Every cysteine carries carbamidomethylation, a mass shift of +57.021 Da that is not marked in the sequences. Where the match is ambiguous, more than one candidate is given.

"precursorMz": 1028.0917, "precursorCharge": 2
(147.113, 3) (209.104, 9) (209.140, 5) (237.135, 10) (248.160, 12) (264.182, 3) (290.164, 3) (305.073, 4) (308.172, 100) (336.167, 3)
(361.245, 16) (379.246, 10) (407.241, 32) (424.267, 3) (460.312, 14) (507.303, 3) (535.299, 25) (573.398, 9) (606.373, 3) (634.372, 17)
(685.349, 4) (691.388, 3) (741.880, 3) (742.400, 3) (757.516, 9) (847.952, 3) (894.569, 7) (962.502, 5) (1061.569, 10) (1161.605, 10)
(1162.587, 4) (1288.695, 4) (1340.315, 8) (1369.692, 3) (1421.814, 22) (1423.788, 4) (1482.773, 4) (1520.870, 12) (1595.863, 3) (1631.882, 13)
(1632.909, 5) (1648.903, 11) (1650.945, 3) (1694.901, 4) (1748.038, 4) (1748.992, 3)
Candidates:
#1 VAHVQVGNNLEHALLVLTK: 0.99
Modifications: none
Theoretical neutral mass: 2054.1637 Da
Mass error: +2.5 ppm
Cleavages seen: 13 of 18
Protein match: Cyclic di-AMP receptor B (darB, O31698)
Location: 24-42
Organism: Bacillus subtilis
Neutral mass: 2054.169 Da
Interpreted peaks:
(147.113, 3)(y1) (209.104, 9)(internal AH) (209.140, 5)(internal HV-CO) (237.135, 10)(internal HV) (248.160, 12)(y2) (264.182, 3)(unassigned) (290.164, 3)(b3-H2O) (305.073, 4)(unassigned) (308.172, 100)(b3) (336.167, 3)(unassigned)
(361.245, 16)(y3) (379.246, 10)(a4) (407.241, 32)(b4) (424.267, 3)(unassigned) (460.312, 14)(y4) (507.303, 3)(a5) (535.299, 25)(b5) (573.398, 9)(y5) (606.373, 3)(a6) (634.372, 17)(b6)
(685.349, 4)(b13 2+) (691.388, 3)(b7) (741.880, 3)(b14 2+) (742.400, 3)(unassigned) (757.516, 9)(y7) (847.952, 3)(unassigned) (894.569, 7)(y8) (962.502, 5)(unassigned) (1061.569, 10)(unassigned) (1161.605, 10)(b11)
(1162.587, 4)(unassigned) (1288.695, 4)(unassigned) (1340.315, 8)(unassigned) (1369.692, 3)(b13) (1421.814, 22)(y13) (1423.788, 4)(unassigned) (1482.773, 4)(b14) (1520.870, 12)(y14) (1595.863, 3)(b15) (1631.882, 13)(y15-NH3)
(1632.909, 5)(unassigned) (1648.903, 11)(unassigned) (1650.945, 3)(unassigned) (1694.901, 4)(b16) (1748.038, 4)(y16) (1748.992, 3)(unassigned)

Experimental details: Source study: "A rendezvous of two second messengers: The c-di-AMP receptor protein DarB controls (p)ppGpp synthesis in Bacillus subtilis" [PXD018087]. The sample material stems from Bacillus subtilis subsp. subtilis str. 168. Recorded for this sample: strain: 168; material: affinity pull-down eluate; extract: SDS-PAGE gel band, in-gel trypsin digest. Proteolysis: trypsin. Ion dissociation was performed by HCD.